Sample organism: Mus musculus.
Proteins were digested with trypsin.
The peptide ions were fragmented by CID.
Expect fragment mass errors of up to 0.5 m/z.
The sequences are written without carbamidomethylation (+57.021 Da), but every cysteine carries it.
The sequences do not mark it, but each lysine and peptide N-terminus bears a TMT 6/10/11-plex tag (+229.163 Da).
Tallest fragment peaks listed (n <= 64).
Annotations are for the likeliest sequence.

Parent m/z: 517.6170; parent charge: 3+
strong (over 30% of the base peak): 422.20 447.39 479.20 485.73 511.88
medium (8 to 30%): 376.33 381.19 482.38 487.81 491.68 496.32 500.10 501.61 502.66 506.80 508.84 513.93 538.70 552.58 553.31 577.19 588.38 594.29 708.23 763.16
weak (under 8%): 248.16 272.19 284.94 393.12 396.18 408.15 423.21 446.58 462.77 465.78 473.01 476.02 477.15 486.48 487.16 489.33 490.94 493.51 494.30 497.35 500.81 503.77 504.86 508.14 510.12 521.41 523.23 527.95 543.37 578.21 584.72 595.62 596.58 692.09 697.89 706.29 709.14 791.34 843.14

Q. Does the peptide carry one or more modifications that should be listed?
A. None to report.

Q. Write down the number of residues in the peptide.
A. Length: 9 residues.

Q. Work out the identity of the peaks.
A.
| m/z | ion |
|---|---|
| 376.33 | y1 +K |
| 447.39 | y2 +A |
| 594.29 | y3 +F |
| 708.23 | y4 +N |
| 487.81 | y6^2 +EH |
| 577.19 | b3 +FAE |
| 706.29 | b4 +E |
| 422.20 | b5^2 +H |
| 479.20 | b6^2 +N |
| 588.38 | b8^2 +FA |
| 552.58 | y7^2 or b7^2 |
| 511.88 | precursor-H2O^3 |
| 578.21 | b3 M+1 |
| 709.14 | y4 M+1 |

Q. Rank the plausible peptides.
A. FAEEHNFAK, probability 0.99

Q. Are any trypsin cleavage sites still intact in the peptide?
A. The peptide contains none.